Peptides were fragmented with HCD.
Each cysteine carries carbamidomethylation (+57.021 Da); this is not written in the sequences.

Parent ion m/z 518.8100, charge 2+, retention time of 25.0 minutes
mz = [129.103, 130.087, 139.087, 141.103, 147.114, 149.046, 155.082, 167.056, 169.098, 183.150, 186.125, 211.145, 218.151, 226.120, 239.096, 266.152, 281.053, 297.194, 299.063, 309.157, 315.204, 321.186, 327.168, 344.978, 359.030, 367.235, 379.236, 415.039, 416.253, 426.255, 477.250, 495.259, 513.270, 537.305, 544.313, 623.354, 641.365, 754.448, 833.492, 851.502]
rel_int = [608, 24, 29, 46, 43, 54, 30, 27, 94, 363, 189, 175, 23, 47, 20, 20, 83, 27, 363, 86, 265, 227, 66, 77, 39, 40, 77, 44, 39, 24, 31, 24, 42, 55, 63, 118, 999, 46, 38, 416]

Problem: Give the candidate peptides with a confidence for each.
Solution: GKPLPGATPAK
Est. probability: 90%
Runners-up: -

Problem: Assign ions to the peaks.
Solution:
* 641.365 = y7
* 129.103 = y1-H2O
* 851.502 = y9
* 183.150 = PL-CO internal
* 315.204 = y3
* 321.186 = y7^2+
* 186.125 = b2
* 211.145 = PL internal
* 623.354 = y7-H2O
* 169.098 = b2-NH3
* 379.236 = b4-NH3
* 327.168 = PGAT internal
* 544.313 = y6
* 537.305 = PLPGAT internal
* 226.120 = PGA internal
* 754.448 = y8
* 147.114 = y1
* 416.253 = y4
* 833.492 = y9-H2O
* 155.082 = PG internal
* 297.194 = y3-H2O
* 426.255 = y9^2+
* 495.259 = PGATPA internal
* 130.087 = y1-NH3
* 218.151 = y2
* 266.152 = b3-NH3

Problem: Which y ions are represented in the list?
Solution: y1, y2, y3, y4, y6, y7, y8 and y9.

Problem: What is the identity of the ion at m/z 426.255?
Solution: That peak, m/z 426.255, is y9^2+: the last 9 residues (PLPGATPAK), charge 2+.